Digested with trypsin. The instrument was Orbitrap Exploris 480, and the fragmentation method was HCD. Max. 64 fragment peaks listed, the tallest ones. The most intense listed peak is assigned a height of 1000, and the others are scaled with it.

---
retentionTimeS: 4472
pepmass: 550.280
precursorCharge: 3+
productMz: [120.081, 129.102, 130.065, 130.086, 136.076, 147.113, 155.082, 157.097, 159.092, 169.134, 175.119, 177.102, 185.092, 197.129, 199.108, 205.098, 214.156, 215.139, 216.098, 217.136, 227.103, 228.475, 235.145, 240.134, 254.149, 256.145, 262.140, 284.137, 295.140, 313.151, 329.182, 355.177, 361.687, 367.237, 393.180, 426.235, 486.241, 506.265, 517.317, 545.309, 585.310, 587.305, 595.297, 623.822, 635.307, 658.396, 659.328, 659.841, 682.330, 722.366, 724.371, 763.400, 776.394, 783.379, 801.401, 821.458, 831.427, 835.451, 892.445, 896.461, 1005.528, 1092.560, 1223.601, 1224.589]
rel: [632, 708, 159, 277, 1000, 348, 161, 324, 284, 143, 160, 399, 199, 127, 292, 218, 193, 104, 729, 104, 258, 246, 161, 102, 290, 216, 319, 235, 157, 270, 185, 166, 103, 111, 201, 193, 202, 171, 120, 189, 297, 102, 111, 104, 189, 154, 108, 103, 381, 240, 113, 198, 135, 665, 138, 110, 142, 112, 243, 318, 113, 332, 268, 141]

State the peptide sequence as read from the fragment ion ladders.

Precursor (3+) at m/z 550.280: neutral mass 1647.818 Da.

y series, read from the C-terminus, beginning at water plus a proton (19.018):
y1 147.113: +128.095 = K
y2 262.140: +115.027 = D
y3 393.180: +131.040 = M
y4 506.265: +113.085 = L/I
y5 635.307: +129.042 = E
y6 763.400: +128.093 = K
y7 892.445: +129.045 = E
y8 1005.528: +113.083 = L/I
y9 1092.560: +87.032 = S
y10 1223.601: +131.041 = M
Spacing between the final y ion and MH+: 425.22 = unidentified residues

b ions read from the N-terminal end; the starting point is a proton (1.007):
b2 185.092: +184.085 = a gap that fits P + S (order open)
b3 313.151: +128.059 = Q
b4 426.235: +113.084 = L/I

Sequence with mass gaps: [184.085 Da]QLMSLEKELMDK. Any L could be I.

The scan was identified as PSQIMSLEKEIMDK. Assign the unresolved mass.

- PS: calculated 184.085, observed 184.085
Its calculated mass is 1647.821 Da, and the precursor gives 1647.818.

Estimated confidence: high
Assigned peaks:
  147.113 y1 +K
  262.140 y2 +D
  393.180 y3 +M
  506.265 y4 +I
  635.307 y5 +E
  763.400 y6 +K
  892.445 y7 +E
  1005.528 y8 +L
  1092.560 y9 +S
  1223.601 y10 +M
  776.394 y13++ +SQI
  185.092 b2 +PS
  313.151 b3 +Q
  426.235 b4 +I
  129.102 y1-H2O
  130.086 y1-NH3
  659.841 y11-H2O++
  295.140 b3-H2O
  157.097 a2
  329.182 internal-SQI